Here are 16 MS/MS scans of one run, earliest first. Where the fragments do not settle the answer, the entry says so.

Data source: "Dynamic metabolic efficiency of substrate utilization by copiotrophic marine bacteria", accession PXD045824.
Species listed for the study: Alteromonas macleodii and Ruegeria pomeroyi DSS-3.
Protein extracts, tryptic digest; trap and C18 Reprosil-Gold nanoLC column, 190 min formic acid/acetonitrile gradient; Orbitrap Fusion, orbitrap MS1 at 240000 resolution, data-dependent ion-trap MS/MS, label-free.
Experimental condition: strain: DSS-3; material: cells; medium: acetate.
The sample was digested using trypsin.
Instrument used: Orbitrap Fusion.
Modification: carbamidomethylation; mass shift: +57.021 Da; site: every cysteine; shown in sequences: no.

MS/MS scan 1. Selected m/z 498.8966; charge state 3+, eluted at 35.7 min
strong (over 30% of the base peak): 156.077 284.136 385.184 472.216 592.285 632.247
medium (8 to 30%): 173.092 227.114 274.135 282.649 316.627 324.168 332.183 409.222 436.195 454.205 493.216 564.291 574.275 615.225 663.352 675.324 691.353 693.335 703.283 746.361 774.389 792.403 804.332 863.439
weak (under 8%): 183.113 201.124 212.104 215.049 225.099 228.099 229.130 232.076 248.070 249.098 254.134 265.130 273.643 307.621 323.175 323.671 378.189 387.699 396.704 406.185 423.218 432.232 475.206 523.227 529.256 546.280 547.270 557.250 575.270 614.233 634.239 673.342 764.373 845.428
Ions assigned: y1 = 156.077, y2 = 227.114, y3 = 284.136, y4 = 385.184, y5 = 472.216, y6 = 632.247, y6(2+) = 316.627, y7 = 703.283, y8 = 804.332, b4 = 406.185, b5 = 493.216, b6 = 592.285, b7 = 691.353, b8 = 792.403, b8(2+) = 396.704, b9 = 863.439, y5-H2O = 454.205, y6-H2O = 614.233, y6-H2O(2+) = 307.621, b5-H2O = 475.206, b6-H2O = 574.275, b7-H2O = 673.342, b8-H2O = 774.389, b8-H2O(2+) = 387.699, b9-H2O = 845.428, b9-H2O(2+) = 423.218, a4 = 378.189, a6 = 564.291, int(TA) = 173.092, int(VT-H2O) = 183.113, int(VT) = 201.124, int(PN) = 212.104, int(HS) = 225.099, int(AC) = 232.076, int(CS) = 248.070, int(HSV) = 324.168, int(PNHS) = 436.195
Assignment: GPNHSVVTACSTGAH
Match confidence: 0.99
Modified residues: only the fixed ones | Error: -0.1 ppm | Share of listed intensity explained: 76% | Bond coverage: 11 of 14 | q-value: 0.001 | Observed mass: 1493.668 Da

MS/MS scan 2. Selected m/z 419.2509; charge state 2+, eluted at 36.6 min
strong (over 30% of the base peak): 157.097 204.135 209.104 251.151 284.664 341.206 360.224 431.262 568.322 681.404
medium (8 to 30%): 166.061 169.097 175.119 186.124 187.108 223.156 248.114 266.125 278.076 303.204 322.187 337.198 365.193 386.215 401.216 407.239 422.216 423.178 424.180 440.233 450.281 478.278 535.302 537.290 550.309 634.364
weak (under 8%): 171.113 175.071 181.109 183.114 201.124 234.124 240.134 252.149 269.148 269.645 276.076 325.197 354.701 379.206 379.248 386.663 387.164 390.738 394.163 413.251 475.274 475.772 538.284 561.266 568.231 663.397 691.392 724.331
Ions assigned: y2 = 204.135, y3 = 303.204, y4 = 360.224, y5 = 431.262, y6 = 568.322, y6(2+) = 284.664, y7 = 681.404, y7(2+) = 341.206, y8(2+) = 390.738, b2 = 157.097, b4 = 407.239, b5 = 478.278, b6 = 535.302, b7 = 634.364, b8 = 691.392, y2-H2O = 186.124, y2-NH3 = 187.108, a4 = 379.248, a5 = 450.281, a8 = 663.397, int(HA-CO) = 181.109, int(HA) = 209.104, int(IH-CO) = 223.156, int(IH) = 251.151, int(HAG) = 266.125, int(IHA) = 322.187, int(HAGV) = 365.193, int(IHAG) = 379.206
Assignment: GVIHAGVGK
Match confidence: 0.99
Modified residues: none | Error: +0.5 ppm | Share of listed intensity explained: 74% | Bond coverage: 8 of 8 | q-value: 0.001 | Observed mass: 836.487 Da

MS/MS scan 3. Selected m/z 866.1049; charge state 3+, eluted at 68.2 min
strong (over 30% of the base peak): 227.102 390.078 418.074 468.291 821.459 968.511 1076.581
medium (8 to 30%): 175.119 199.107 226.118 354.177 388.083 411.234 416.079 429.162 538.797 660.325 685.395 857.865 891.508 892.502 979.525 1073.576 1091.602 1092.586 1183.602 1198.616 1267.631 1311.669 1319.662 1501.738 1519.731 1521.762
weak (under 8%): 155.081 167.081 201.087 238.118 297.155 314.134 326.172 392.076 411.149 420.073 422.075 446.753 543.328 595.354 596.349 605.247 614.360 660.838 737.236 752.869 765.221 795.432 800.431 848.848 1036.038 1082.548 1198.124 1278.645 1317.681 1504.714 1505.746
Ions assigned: y1 = 175.119, y4 = 468.291, y5 = 596.349, y7 = 821.459, y7(2+) = 411.234, y9 = 979.525, y10 = 1076.581, y10(2+) = 538.797, y12 = 1278.645, y14 = 1504.714, y14(2+) = 752.869, y22(2+) = 1198.124, b2 = 201.087, b7 = 795.432, b8 = 892.502, b8(2+) = 446.753, b10 = 1091.602, b12 = 1317.681, b14 = 1519.731, b10-H2O = 1073.576, b14-H2O = 1501.738, int(PE-CO) = 199.107, int(QP) = 226.118, int(PE) = 227.102, int(PAQ) = 297.155, int(PES) = 314.134, int(PEV) = 326.172, int(PQQ) = 354.177, int(PESD) = 429.162, int(PEVLR) = 595.354, y22(2+) iso1 = 1198.616
Assignment: EAPEVLRPAQPESDPSAPQQPPVR selected as M+1
Match confidence: 0.85
Other candidates: something unlisted (0.15)
Modified residues: none | Share of listed intensity explained: 58% | Bond coverage: 11 of 23 | Observed mass: 2595.293 Da (M+1 peak)

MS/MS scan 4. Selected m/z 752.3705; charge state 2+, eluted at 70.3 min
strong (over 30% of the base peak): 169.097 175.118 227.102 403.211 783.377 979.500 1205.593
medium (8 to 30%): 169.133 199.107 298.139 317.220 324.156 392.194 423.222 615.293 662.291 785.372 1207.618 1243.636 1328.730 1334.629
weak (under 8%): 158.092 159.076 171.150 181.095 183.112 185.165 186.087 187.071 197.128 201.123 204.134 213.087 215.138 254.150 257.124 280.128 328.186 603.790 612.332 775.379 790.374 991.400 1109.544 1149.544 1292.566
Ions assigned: y1 = 175.118, y3 = 403.211, y5 = 615.293, y7 = 783.377, y7(2+) = 392.194, y9 = 979.500, y11 = 1205.593, y12 = 1334.629, b2 = 169.097, b3 = 298.139, y1-NH3 = 158.092, b3-H2O = 280.128, int(PV-CO) = 169.133, int(PV) = 197.128, int(PE-CO) = 199.107, int(PD) = 213.087, int(PE) = 227.102, int(PEP) = 324.156, int(PEPV) = 423.222
Assignment: APEPEPVPAPDPMR selected as M+1
Match confidence: 0.99
Modified residues: none | Share of listed intensity explained: 76% | Bond coverage: 7 of 13 | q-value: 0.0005 | Observed mass: 1502.726 Da (M+1 peak)

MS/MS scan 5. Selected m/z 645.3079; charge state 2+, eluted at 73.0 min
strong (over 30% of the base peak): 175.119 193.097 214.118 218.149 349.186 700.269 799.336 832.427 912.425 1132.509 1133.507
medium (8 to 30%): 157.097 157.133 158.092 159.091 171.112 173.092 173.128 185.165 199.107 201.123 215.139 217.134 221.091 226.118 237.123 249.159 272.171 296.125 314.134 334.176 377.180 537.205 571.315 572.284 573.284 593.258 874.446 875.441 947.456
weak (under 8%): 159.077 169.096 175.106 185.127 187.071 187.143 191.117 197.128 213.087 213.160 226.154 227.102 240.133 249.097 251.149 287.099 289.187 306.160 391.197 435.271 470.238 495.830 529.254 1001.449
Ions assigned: y1 = 175.119, y4 = 537.205, y5 = 700.269, y6 = 799.336, y9 = 1132.509, b2 = 157.097, b3 = 214.118, b4 = 377.180, b8 = 912.425, y1-NH3 = 158.092, a4 = 349.186, int(GYI) = 334.176, y9 iso1 = 1133.507
Assignment: GVGYIVYCSDR selected as M+1
Match confidence: 0.99
Modified residues: only the fixed ones | Share of listed intensity explained: 46% | Bond coverage: 8 of 10 | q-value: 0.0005 | Observed mass: 1288.601 Da (M+1 peak)

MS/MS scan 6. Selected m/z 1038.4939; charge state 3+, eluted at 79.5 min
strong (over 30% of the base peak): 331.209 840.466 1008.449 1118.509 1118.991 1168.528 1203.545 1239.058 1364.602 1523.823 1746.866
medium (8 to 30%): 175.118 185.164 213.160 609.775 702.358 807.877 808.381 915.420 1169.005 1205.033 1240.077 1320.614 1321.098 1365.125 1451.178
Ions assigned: y1 = 175.118, y6 = 702.358, y11(2+) = 609.775, y15(2+) = 807.877, y17(2+) = 915.420, y19(2+) = 1008.449, y21(2+) = 1118.509, y23(2+) = 1203.545, y24(2+) = 1239.058, y25(2+) = 1320.614, b2 = 213.160, a2 = 185.164, y15(2+) iso1 = 808.381
Assignment: VLTASYAAVGYGESQPIADNGTEDGREANR selected as M+2
Match confidence: 0.90
Modified residues: none | Share of listed intensity explained: 39% | Bond coverage: 11 of 29 | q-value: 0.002 | Observed mass: 3112.460 Da (M+2 peak)

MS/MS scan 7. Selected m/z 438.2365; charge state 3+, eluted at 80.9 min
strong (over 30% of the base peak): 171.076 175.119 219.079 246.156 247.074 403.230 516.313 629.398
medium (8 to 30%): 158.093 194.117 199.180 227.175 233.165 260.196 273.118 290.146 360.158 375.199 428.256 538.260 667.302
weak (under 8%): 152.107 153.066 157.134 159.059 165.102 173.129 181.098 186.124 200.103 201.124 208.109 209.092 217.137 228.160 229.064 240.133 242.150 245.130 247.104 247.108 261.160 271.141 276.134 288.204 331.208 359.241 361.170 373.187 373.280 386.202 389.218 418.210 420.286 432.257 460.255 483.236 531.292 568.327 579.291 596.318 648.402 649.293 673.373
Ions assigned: y1 = 175.119, y2 = 246.156, y3 = 375.199, y4 = 538.260, y5 = 667.302, b2 = 261.160, b3 = 389.218, b4 = 460.255, b5 = 531.292, y1-NH3 = 158.093, y5-H2O = 649.293, a2 = 233.165, a4 = 432.257
Assignment: FIQAAIEYEAR selected as M+2
Match confidence: 0.90
Modified residues: none | Share of listed intensity explained: 20% | Bond coverage: 9 of 10 | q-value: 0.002 | Observed mass: 1311.688 Da (M+2 peak)

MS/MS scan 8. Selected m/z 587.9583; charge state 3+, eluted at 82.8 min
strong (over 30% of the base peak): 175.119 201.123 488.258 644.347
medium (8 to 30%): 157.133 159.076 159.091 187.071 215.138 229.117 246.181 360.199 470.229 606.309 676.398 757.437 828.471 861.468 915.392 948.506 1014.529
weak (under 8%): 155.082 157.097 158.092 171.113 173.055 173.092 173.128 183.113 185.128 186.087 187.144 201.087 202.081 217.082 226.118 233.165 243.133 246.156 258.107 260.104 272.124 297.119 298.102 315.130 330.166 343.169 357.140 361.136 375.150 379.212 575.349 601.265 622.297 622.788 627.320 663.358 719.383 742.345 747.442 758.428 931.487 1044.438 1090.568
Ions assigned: y1 = 175.119, y2 = 246.156, y3 = 360.199, y4 = 488.258, y6 = 644.347, y7 = 757.437, y8 = 828.471, y10 = 1014.529, b2 = 159.076, b4 = 375.150, y1-NH3 = 158.092, y3-NH3 = 343.169, y6-NH3 = 627.320, b4-H2O = 357.140, b5-H2O = 470.229, b6-H2O = 601.265, b9-H2O = 915.392, int(AT-H2O) = 155.082, int(GV) = 157.097, int(AL-CO) = 157.133, int(LG) = 171.113, int(AT) = 173.092, int(AL) = 185.128, int(QG) = 186.087, int(GE) = 187.071, int(EA) = 201.087, int(DL-CO) = 201.123, int(TD) = 217.082, int(DL) = 229.117, int(GEA) = 258.107, int(MQ) = 260.104, int(QGE-H2O) = 297.119, int(QGE) = 315.130, int(TDL) = 330.166
Assignment: SATDLMQGEALGVQNAR selected as M+1
Match confidence: 0.99
Modified residues: none | Share of listed intensity explained: 68% | Bond coverage: 10 of 16 | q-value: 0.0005 | Observed mass: 1760.853 Da (M+1 peak)

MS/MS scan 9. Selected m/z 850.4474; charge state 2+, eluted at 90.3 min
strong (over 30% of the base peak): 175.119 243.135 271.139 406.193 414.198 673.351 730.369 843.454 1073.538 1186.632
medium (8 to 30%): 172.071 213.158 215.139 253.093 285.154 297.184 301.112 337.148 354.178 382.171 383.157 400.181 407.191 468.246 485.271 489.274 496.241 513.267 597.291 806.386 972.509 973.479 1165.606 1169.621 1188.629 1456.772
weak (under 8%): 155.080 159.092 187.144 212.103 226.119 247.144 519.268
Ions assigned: y4 = 406.193, y5 = 519.268, y7 = 673.351, y8 = 730.369, y9 = 843.454, y10 = 972.509, y11 = 1073.538, y12 = 1186.632, y15 = 1456.772, b2 = 243.135, b4 = 414.198, b5 = 513.267, y12-NH3 = 1169.621, b5-NH3 = 496.241, a2 = 215.139, a5 = 485.271, int(GP) = 155.080, int(NG) = 172.071, int(GPG) = 212.103, int(VI) = 213.158, int(NGV) = 271.139, int(ENG) = 301.112, int(ENGV) = 400.181
Assignment: IENGVITEIGPGLSGDK selected as M+1
Match confidence: 0.99
Modified residues: none | Share of listed intensity explained: 75% | Bond coverage: 10 of 16 | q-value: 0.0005 | Observed mass: 1698.880 Da (M+1 peak)

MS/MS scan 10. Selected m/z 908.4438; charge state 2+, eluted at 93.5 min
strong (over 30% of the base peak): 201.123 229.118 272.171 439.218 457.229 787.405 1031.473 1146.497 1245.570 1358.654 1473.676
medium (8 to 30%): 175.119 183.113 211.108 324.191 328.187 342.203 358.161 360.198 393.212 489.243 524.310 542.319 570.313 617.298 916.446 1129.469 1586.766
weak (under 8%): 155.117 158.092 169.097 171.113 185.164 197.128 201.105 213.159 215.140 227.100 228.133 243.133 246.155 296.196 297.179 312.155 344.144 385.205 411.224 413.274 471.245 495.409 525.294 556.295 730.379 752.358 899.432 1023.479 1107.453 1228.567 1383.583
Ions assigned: y1 = 175.119, y2 = 246.155, y3 = 360.198, y4 = 489.243, y5 = 617.298, y6 = 730.379, y7 = 787.405, y8 = 916.446, y9 = 1031.473, y10 = 1146.497, y11 = 1245.570, y12 = 1358.654, y13 = 1473.676, y14 = 1586.766, b2 = 229.118, b3 = 342.203, b4 = 457.229, b5 = 570.313, b8 = 899.432, y1-NH3 = 158.092, y10-NH3 = 1129.469, b2-H2O = 211.108, b3-H2O = 324.191, b4-H2O = 439.218, a2 = 201.123, a5 = 542.319, int(GL) = 171.113, int(VL-CO) = 185.164, int(VL) = 213.159, int(VLD) = 328.187
Assignment: EVLDIVDDEGLQENAR selected as M+1
Match confidence: 0.99
Modified residues: none | Share of listed intensity explained: 82% | Bond coverage: 14 of 15 | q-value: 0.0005 | Observed mass: 1814.873 Da (M+1 peak)

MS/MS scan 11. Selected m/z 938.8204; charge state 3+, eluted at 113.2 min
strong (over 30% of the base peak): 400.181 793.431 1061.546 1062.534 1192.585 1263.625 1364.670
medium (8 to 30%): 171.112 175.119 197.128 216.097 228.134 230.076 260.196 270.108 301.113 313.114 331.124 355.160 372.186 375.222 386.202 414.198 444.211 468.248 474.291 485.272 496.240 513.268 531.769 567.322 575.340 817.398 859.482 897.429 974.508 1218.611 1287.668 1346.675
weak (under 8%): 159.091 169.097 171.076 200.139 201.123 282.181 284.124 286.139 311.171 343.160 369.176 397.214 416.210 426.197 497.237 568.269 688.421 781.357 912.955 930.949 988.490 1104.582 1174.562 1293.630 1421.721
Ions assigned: y1 = 175.119, y7 = 793.431, y7(2+) = 397.214, y10 = 1062.534, y10(2+) = 531.769, y12 = 1218.611, y13 = 1346.675, b2 = 216.097, b3 = 331.124, b4 = 444.211, b9 = 897.429, b3-H2O = 313.114, b4-H2O = 426.197, a4 = 416.210, int(GAV) = 228.134, int(PGD) = 270.108, int(PEG) = 284.124, int(GVPG) = 311.171, int(PEGA) = 355.160, int(VPGD) = 369.176, int(SLQG) = 386.202
Assignment: QSDLPEGAVLVSASLQGVPGDPEALHAR selected as M+1
Match confidence: 0.90
Modified residues: none | Share of listed intensity explained: 35% | Bond coverage: 9 of 27 | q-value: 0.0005 | Observed mass: 2813.439 Da (M+1 peak)

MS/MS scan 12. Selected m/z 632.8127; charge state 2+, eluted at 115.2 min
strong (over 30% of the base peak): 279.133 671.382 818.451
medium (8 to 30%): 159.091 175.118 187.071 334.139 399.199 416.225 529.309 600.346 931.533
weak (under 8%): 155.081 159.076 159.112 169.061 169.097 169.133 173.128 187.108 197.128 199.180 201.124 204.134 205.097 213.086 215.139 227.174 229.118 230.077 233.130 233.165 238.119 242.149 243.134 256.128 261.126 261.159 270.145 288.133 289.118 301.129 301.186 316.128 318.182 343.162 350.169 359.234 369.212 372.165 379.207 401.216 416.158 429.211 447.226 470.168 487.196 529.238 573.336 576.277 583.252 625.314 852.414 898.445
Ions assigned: y2 = 279.133, y3 = 350.169, b2 = 187.108, b2-H2O = 169.097, b3-H2O = 256.128, b4-H2O = 369.212, b8-NH3 = 898.445, a2 = 159.112, int(IDN) = 343.162, int(NWA) = 372.165, int(DNW) = 416.158, int(DNWA) = 487.196, int(IDNW) = 529.238, Imm-W = 159.091
Assignment: VSSIIDNWAPY
Match confidence: 0.45
Other candidates: something unlisted (0.55)
Observed mass: 1263.611 Da

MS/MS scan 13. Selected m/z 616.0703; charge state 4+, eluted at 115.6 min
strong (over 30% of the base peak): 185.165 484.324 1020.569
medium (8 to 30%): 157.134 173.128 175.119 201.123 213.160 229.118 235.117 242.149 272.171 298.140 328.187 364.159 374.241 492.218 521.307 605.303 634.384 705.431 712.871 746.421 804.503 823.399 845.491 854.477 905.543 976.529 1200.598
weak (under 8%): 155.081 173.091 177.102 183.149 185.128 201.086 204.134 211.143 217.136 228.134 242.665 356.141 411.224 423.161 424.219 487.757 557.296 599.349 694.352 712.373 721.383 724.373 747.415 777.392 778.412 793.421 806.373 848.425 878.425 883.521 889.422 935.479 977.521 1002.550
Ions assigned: y1 = 175.119, y4 = 484.324, y4(2+) = 242.665, y5 = 599.349, y6 = 746.421, y7 = 845.491, y8 = 976.529, y9(2+) = 557.296, y10 = 1200.598, y12(2+) = 721.383, b2 = 235.117, b3 = 364.159, b4 = 492.218, b5 = 605.303, b8 = 806.373, y12-H2O(2+) = 712.373, y12-NH3(2+) = 712.871, b9-H2O = 889.422, int(SHM) = 356.141
Assignment: PHEQLSGGTLQLSHMVFDPLVR
Match confidence: 0.99
Modified residues: none | Error: -2.5 ppm | Share of listed intensity explained: 38% | Bond coverage: 14 of 21 | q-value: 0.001 | Observed mass: 2460.252 Da

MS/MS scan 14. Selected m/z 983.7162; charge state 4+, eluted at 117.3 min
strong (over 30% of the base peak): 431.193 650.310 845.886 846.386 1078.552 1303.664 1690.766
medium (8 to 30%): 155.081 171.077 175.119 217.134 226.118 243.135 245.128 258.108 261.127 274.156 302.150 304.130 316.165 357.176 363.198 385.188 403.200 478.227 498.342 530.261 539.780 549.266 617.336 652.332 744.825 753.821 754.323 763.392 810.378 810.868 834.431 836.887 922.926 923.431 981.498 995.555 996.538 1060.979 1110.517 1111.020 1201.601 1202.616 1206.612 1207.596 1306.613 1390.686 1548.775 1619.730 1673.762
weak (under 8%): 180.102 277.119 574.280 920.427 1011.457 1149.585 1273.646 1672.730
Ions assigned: y1 = 175.119, y3 = 363.198, y4 = 478.227, y5 = 549.266, y6 = 650.310, y7 = 763.392, y8 = 834.431, y9 = 981.498, y10 = 1078.552, y10(2+) = 539.780, y11 = 1149.585, y12 = 1206.612, y13 = 1303.664, y13(2+) = 652.332, y14 = 1390.686, y16 = 1548.775, b2 = 258.108, b3 = 357.176, b13(2+) = 753.821, b14 = 1619.730, b14(2+) = 810.378, b15 = 1690.766, b15(2+) = 845.886, b17(2+) = 922.926, b19(2+) = 1060.979, b20(2+) = 1110.517, y2-NH3 = 245.128, b13-H2O(2+) = 744.825, b15-H2O(2+) = 836.887, int(PG) = 155.081, int(APG) = 226.118, int(EI) = 243.135, int(FE) = 277.119, int(PGF) = 302.150, int(APF) = 316.165, int(PGFE) = 431.193, int(PGFEV) = 530.261, b13(2+) iso1 = 754.323, b15(2+) iso1 = 846.386, b17(2+) iso1 = 923.431, b20(2+) iso1 = 1111.020
Assignment: EQVWMSHGDHVAEIAPGFEVYGTSPGAPFAITADTSR selected as M+1
Match confidence: 0.99
Modified residues: none | Share of listed intensity explained: 78% | Bond coverage: 22 of 36 | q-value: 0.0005 | Observed mass: 3930.836 Da (M+1 peak)

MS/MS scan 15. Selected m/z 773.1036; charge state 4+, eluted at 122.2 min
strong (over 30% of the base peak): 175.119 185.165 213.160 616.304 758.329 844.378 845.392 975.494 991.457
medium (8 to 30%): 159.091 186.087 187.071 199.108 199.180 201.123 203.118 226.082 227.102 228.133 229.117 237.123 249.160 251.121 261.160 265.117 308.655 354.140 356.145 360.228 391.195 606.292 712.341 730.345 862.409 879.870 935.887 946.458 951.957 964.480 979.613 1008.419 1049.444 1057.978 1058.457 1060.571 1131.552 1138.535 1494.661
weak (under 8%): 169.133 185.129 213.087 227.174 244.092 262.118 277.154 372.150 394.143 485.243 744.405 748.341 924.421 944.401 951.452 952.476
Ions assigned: y1 = 175.119, y3 = 391.195, y5 = 616.304, y5(2+) = 308.655, y6 = 730.345, y8 = 991.457, y9 = 1138.535, y12(2+) = 758.329, y14(2+) = 879.870, y16(2+) = 1008.419, b2 = 213.160, b3 = 360.228, b5 = 606.292, b8 = 862.409, b9 = 975.494, y4-H2O(2+) = 251.121, y6-H2O = 712.341, y17-NH3(2+) = 1049.444, b8-NH3 = 845.392, a2 = 185.165, int(GQ) = 186.087, int(DA) = 187.071, int(EP-CO) = 199.108, int(VE-CO) = 201.123, int(NE-H2O) = 226.082, int(EP) = 227.102, int(VE) = 229.117, int(NE) = 244.092, int(IF) = 261.160, int(FN) = 262.118, int(EQN-H2O) = 354.140, int(EQN) = 372.150, int(FMD) = 394.143
Assignment: VIFMDAGQIVEQNEPEEFFNNPQSER + a sodium ion in place of a proton (+21.982 Da) (site open)
Match confidence: 0.90
Observed mass: 3088.385 Da

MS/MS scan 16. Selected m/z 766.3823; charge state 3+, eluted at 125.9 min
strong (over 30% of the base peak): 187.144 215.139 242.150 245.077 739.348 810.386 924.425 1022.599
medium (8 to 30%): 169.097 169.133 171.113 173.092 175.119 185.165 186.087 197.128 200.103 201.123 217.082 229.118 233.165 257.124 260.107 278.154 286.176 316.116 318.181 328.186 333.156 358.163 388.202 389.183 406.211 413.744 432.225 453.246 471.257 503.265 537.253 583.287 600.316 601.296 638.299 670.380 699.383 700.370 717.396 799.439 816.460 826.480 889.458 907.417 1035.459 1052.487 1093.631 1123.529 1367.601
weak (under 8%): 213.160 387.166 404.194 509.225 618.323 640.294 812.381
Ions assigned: y2 = 278.154, y3 = 406.211, y4 = 537.253, y5 = 638.299, y6 = 739.348, y7 = 810.386, y8 = 924.425, y9 = 1052.487, y10 = 1123.529, y12 = 1367.601, b2 = 215.139, b3 = 286.176, b5 = 471.257, b6 = 618.323, b7 = 717.396, b8 = 816.460, y3-H2O = 388.202, y3-NH3 = 389.183, y9-NH3 = 1035.459, b2-H2O = 197.128, b5-H2O = 453.246, b6-H2O = 600.316, b6-NH3 = 601.296, b7-H2O = 699.383, b7-NH3 = 700.370, b8-NH3 = 799.439, a2 = 187.144, int(AT) = 173.092, int(VL-CO) = 185.165, int(AN) = 186.087, int(AQ) = 200.103, int(LD-CO) = 201.123, int(VL) = 213.160, int(DE-CO) = 217.082, int(LD) = 229.118, int(DE) = 245.077, int(ANA) = 257.124, int(MQ) = 260.107, int(DEA) = 316.116, int(AFV) = 318.181, int(VLD) = 328.186, int(NAF) = 333.156, int(LDE) = 358.163, int(ANAF) = 404.194, int(NAFV) = 432.225
Assignment: TLANAFVVLDEAQNATTMQMK selected as M+1
Match confidence: 0.99
Modified residues: none | Share of listed intensity explained: 77% | Bond coverage: 16 of 20 | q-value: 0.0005 | Observed mass: 2296.125 Da (M+1 peak)